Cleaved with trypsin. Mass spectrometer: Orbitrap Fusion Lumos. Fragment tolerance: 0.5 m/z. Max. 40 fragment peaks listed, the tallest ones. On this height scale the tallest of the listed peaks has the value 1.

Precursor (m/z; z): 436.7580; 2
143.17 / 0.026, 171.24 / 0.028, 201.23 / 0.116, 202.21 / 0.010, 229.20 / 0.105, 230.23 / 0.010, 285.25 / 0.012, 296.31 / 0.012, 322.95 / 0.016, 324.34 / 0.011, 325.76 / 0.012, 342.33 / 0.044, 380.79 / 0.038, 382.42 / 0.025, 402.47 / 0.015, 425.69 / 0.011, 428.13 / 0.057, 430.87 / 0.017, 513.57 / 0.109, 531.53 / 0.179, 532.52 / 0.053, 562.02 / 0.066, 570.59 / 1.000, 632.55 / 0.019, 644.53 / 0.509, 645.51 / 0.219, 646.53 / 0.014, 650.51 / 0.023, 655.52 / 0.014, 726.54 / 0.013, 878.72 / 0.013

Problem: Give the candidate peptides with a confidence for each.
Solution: DLIEAIAK (very high)

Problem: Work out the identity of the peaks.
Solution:
644.53	y6
645.51	y6 isotope
531.53	y5
201.23	a2 or y2-NH3
513.57	y5-H2O
229.20	b2
532.52	y5 isotope
342.33	b3
655.52	b6
726.54	b7
324.34	b3-H2O

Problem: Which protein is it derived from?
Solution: pyruvate decarboxylase (SELMODRAFT_157772, D8SRV3), residues 522 to 529; the same sequence is also encoded elsewhere (other genes: 1).

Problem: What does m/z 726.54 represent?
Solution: Assignment for m/z 726.54: b7, i.e. the first 7 residues (DLIEAIA), charge 1+.

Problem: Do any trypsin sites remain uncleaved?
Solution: There are none.